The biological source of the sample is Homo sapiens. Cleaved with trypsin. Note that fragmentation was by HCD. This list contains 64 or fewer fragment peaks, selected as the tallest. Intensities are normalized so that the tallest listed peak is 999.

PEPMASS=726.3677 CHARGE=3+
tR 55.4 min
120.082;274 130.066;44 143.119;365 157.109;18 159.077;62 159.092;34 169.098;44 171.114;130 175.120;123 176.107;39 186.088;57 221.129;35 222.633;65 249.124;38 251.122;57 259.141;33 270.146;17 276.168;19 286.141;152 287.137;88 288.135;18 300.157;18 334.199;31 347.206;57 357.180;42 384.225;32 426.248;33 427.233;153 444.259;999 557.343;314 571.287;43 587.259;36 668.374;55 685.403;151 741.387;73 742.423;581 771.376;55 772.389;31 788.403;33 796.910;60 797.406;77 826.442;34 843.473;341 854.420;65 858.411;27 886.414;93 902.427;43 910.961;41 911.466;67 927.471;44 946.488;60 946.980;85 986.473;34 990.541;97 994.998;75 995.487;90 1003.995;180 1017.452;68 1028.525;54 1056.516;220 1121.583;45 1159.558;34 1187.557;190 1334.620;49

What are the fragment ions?
175.120 [y1 +R], 276.168 [y2 +T], 347.206 [y3 +A], 444.259 [y4 +P], 222.633 [y4²⁺], 557.343 [y5 +L], 685.403 [y6 +Q], 742.423 [y7 +G], 843.473 [y8 +T], 990.541 [y9 +F], 1121.583 [y10 +M], 796.910 [y13²⁺ +RWE], 854.420 [y14²⁺ +D], 910.961 [y15²⁺ +L], 946.488 [y16²⁺ +A], 1003.995 [y17²⁺ +D], 171.114 [b2 +AV], 286.141 [b3 +D], 357.180 [b4 +A], 741.387 [b7 +LDR], 927.471 [b8 +W], 1056.516 [b9 +E], 1187.557 [b10 +M], 1334.620 [b11 +F], 157.109 [y1-H2O], 259.141 [y2-NH3], 426.248 [y4-H2O], 427.233 [y4-NH3], 668.374 [y6-NH3], 334.199 [y6-H2O²⁺], 826.442 [y8-NH3], 994.998 [y17-H2O²⁺], 995.487 [y17-NH3²⁺], 858.411 [b15-H2O²⁺], 143.119 [a2], 1028.525 [a9], 1159.558 [a10], 159.077 [int. TG], 169.098 [int. PA], 186.088 [int. GQ], 221.129 [int. FT-CO], 249.124 [int. FT], 270.146 [int. PAT], 287.137 [int. TGQ], 300.157 [int. DAL], 587.259 [int. DRWE], 120.082 [imm(F)], 159.092 [imm(W)], 797.406 [y13²⁺ M+1], 911.466 [y15²⁺ M+1]

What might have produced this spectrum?
* AVDALDRWEMFTGQLPATR: almost certain, 99%

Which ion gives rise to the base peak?
The identity of the m/z 444.259 peak is y4: the last 4 residues (PATR), charge 1+.

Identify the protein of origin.
Archaemetzincin-1 (AMZ1, Q400G9), residues 433 to 451.